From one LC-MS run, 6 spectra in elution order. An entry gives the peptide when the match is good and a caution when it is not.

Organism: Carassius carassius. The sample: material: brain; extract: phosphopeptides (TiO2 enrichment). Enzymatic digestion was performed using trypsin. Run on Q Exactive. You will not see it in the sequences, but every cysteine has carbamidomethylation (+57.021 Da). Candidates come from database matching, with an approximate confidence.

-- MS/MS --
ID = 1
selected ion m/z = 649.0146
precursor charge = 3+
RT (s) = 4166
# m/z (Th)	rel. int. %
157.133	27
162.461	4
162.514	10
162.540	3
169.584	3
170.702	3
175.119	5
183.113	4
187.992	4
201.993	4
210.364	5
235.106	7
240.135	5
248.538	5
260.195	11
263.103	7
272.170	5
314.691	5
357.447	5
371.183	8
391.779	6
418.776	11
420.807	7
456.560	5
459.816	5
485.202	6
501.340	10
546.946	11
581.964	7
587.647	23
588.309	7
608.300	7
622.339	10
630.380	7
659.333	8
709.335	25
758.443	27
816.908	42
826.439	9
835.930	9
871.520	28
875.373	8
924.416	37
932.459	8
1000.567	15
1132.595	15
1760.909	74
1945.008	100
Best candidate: ALKDEEKMEIQEIQLK (prob. 40%) / ALKDEEKMELQEIQLK (prob. 40%) / AIKDEEKMEIQEIQLK (prob. 20%)
The sequence fits with Ile and with Leu.
Fragment ions for the leading candidate: 260.195 y2; 501.340 y4; 630.380 y5; 758.443 y6; 871.520 y7; 1000.567 y8; 816.908 y13++; 1760.909 y14; 157.133 a2

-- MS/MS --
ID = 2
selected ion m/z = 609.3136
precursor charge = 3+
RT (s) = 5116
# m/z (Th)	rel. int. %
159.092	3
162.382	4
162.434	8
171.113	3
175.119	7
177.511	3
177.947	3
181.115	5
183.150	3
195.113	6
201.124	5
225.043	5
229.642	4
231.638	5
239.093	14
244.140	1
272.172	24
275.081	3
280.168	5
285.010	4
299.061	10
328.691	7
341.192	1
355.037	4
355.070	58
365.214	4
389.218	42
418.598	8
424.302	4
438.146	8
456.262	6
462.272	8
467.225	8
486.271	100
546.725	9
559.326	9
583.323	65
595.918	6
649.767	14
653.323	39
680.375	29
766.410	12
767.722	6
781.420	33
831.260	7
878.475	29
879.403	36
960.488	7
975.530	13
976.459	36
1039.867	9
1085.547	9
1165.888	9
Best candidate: VAPPPPPPPPPLETS[Phospho]PR (prob. 80%) / VAPPPPPPPPPLET[Phospho]SPR (prob. 15%)
The doubt is over which residue is modified.
Fragment ions for the leading candidate: 175.119 y1; 272.172 y2; 879.403 y7; 976.459 y8; 171.113 b2; 365.214 b4; 462.272 b5; 559.326 b6; 341.192 y3-H3PO4; 781.420 y7-H3PO4; 878.475 y8-H3PO4; 975.530 y9-H3PO4; 389.218 int PPPP; 486.271 int PPPPP; 583.323 int PPPPPP
Probably mixed in: NCYYDDACLSVYER (3+, m/z 609.92): 275.081 b2; 438.146 b3; 467.225 y3; 653.323 y5; 766.410 y6; 831.260 b6

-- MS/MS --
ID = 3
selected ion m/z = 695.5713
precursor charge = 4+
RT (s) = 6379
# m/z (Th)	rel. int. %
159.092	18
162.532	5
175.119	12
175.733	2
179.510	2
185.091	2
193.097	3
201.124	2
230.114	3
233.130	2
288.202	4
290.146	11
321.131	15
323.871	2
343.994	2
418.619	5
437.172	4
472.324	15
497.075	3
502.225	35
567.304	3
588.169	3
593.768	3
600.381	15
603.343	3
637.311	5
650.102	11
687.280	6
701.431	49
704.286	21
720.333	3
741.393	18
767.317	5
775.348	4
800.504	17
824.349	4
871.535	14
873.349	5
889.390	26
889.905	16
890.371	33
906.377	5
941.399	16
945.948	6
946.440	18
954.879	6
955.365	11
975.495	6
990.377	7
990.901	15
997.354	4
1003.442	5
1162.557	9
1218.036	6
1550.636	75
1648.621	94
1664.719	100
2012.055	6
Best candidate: GYFEDRRPS[Phospho]ANCDPYAVTQALIR (prob. 85%)
Precursor error: -0.9 ppm
Residues whose order the peaks leave open: G1-N11, C12-D13, A20-L21
Fragment ions: 175.119 y1; 288.202 y2; 472.324 y4; 600.381 y5; 701.431 y6; 800.504 y7; 871.535 y8; 687.280 b11++; 1648.621 b13; 873.349 b14++; 954.879 b15++; 990.377 b16++; 1550.636 b13-H3PO4; 824.349 b14-H3PO4++; 941.399 b16-H3PO4++; 193.097 a2; 201.124 int VT; 230.114 int TQ

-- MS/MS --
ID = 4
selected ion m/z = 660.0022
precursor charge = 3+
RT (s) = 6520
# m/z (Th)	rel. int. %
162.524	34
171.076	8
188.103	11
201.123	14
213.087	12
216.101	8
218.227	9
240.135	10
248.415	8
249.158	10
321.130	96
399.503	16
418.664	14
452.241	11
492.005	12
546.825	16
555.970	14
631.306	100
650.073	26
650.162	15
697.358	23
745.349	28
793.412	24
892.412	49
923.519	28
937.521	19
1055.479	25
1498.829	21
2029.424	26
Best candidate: DLKPENLLYFNPQDGSK (prob. 90%)
Precursor error: +0.2 ppm
Residues whose order the peaks leave open: D1-N6, P12-K17
Fragment ions: 631.306 y6; 745.349 y7; 892.412 y8; 1055.479 y9; 697.358 b6; 923.519 b8; 793.412 b7-NH3; 201.123 a2

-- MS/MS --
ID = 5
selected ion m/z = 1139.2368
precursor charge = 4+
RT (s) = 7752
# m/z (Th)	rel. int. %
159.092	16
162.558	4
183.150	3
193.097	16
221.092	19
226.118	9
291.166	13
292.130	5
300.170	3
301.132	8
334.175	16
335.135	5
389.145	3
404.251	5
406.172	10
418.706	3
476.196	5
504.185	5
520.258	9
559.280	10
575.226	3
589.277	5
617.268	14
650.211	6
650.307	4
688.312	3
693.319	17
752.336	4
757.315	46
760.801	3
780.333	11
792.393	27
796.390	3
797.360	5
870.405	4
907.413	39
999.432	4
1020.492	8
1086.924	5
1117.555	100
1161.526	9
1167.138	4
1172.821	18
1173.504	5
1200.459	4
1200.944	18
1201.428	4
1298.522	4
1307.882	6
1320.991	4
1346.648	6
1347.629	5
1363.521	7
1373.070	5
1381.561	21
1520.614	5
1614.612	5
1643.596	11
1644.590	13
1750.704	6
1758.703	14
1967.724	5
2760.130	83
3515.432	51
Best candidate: GYIWNYGAIPQTWEDPGHKDNDTGCCGDNDPIDVCEIGSK (prob. 90%)
Precursor error: -2.0 ppm
Residues whose order the peaks leave open: G1-Y2, N5-Y6, G7-I9, P10-D15, P16-D30, C35-E36, G38-K40
Fragment ions: 291.166 y3; 404.251 y4; 693.319 y6; 792.393 y7; 907.413 y8; 1020.492 y9; 1117.555 y10; 559.280 y10++; 2760.130 y25; 1758.703 y31++; 1172.821 y31+++; 221.092 b2; 334.175 b3; 520.258 b4; 797.360 b6; 617.268 b5-NH3; 780.333 b6-NH3; 1347.629 b12-NH3; 193.097 a2; 226.118 int PQ; 292.130 int YGA; 300.170 int IW; 301.132 int WN; 335.135 int NYG; 389.145 int VCE; 406.172 int NYGA; 757.315 int PQTWED; 159.092 imm. W

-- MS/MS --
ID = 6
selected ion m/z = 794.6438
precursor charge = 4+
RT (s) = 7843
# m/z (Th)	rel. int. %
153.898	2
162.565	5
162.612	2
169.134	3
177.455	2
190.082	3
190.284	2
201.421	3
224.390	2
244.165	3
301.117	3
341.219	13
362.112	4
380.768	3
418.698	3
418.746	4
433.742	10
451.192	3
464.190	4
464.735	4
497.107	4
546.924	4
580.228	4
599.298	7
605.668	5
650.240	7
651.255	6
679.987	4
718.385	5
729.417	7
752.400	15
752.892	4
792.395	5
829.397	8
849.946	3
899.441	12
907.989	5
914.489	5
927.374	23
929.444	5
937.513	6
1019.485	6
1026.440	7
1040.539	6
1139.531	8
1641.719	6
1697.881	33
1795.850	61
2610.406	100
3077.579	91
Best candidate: RAS[Phospho]GQAFEVILKPPS[Phospho]PVSDVAHSITSPPK (prob. 65%) / RAS[Phospho]GQAFEVILKPPSPVS[Phospho]DVAHSITSPPK (prob. 25%)
The doubt is over which residue is modified.
Fragment ions for the leading candidate: 244.165 y2; 341.219 y3; 729.417 y7; 433.742 y8++; 937.513 y9; 1795.850 y17; 599.298 y17+++; 580.228 b5; 651.255 b6; 927.374 b8; 464.190 b8++; 1026.440 b9; 1139.531 b10; 752.400 y15-H3PO4++; 1697.881 y17-H3PO4; 829.397 b8-H3PO4; 464.735 b9-H3PO4++; 362.112 int PPS[Phospho]